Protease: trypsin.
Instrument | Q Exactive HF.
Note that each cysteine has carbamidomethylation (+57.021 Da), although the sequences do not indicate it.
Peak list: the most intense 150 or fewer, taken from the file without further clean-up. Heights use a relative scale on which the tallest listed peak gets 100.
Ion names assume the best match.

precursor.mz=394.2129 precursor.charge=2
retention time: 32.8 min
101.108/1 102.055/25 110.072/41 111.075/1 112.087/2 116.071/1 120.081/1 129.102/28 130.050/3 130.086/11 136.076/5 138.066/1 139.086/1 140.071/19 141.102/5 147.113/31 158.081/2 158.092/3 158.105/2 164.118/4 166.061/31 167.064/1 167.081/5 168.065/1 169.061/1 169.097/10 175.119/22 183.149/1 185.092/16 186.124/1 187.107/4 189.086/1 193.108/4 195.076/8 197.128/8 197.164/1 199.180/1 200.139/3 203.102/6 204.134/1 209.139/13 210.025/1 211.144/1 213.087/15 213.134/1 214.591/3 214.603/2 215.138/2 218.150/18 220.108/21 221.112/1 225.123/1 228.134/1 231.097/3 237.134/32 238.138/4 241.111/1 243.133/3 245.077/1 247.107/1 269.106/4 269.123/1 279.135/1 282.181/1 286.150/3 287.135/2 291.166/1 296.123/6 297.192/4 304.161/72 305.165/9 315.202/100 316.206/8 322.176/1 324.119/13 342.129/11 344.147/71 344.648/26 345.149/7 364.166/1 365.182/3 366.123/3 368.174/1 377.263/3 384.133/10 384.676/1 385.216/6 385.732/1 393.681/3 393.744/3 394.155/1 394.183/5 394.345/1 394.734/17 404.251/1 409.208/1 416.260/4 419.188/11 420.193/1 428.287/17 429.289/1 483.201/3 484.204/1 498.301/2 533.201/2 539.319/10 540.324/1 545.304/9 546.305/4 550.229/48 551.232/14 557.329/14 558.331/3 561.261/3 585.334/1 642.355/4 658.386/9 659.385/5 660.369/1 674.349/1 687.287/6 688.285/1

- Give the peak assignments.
  147.113: y1 +K; 218.150: y2 +A; 315.202: y3 +P; 428.287: y4 +L; 557.329: y5 +E; 231.097: b2 +ET; 129.102: y1-H2O; 130.086: y1-NH3; 200.139: y2-H2O; 297.192: y3-H2O; 539.319: y5-H2O; 213.087: b2-H2O; 342.129: b3-H2O; 102.055: a1; 203.102: a2; 282.181: internal LPA; 101.108: imm(K); 316.206: y3 M+1; 429.289: y4 M+1; 540.324: y5-H2O M+1; 558.331: y5 M+1

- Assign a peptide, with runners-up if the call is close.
  1) ETELPAK [99%]
Another precursor seems to contribute: RLDISGK/2 at m/z 394.73, with 204.134: y2; 291.166: y3; 385.216: b3; 404.251: y4; 498.301: b4; 585.334: b5; 642.355: b6